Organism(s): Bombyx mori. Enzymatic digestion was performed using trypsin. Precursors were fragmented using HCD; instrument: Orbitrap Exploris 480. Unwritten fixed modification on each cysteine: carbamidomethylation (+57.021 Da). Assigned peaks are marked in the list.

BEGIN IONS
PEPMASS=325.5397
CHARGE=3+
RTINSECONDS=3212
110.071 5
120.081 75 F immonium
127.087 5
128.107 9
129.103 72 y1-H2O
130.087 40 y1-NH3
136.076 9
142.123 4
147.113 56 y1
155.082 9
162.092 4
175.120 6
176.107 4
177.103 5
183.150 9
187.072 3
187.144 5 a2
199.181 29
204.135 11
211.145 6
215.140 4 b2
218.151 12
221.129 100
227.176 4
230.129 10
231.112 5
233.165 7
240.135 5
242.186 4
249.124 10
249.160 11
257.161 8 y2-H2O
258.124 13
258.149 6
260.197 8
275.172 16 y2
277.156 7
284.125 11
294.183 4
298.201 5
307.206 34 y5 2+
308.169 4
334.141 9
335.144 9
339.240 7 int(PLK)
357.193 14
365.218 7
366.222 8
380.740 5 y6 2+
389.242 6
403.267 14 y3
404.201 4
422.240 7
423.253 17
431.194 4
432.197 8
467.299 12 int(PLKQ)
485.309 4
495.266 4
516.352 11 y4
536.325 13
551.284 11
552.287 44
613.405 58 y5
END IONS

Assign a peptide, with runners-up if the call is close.
ITFPLKQK - very strong

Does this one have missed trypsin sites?
1 altogether: after K6.